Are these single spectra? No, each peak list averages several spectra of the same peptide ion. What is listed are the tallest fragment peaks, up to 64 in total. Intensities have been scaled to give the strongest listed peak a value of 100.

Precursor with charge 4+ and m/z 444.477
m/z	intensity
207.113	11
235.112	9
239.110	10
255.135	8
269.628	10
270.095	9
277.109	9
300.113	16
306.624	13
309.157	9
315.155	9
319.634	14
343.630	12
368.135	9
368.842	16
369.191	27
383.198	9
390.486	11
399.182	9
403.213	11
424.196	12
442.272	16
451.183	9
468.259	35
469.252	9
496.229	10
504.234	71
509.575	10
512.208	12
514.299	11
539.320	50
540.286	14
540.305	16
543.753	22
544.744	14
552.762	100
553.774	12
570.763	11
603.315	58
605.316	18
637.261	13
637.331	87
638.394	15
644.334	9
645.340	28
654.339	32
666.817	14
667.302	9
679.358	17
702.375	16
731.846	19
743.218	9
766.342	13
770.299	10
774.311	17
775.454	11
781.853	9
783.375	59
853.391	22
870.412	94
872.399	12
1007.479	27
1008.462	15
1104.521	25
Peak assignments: 235.112 = internal PH, 368.842 = y9+++, 369.191 = y3, 383.198 = y6-H2O++, 451.183 = internal PHSE, 468.259 = y4, 504.234 = y8++, 543.753 = y9-H2O++, 552.762 = y9++, 637.261 = internal PHSEW, 654.339 = y5, 666.817 = y11++, 766.342 = y6-NH3, 781.853 = y13++, 783.375 = y6, 853.391 = y7-NH3, 870.412 = y7, 1007.479 = y8, 1104.521 = y9
What it could be:
- VLTEIDPHSEWVHGR: secure, 99%
Formula: C79H119N23O24
Monoisotopic mass: 1773.8798 Da
Share of listed intensity explained: 46%
Backbone bonds with an ion: 9 of 14

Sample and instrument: The specimen is from Zea mays. Tandem mass spectra were obtained by CID.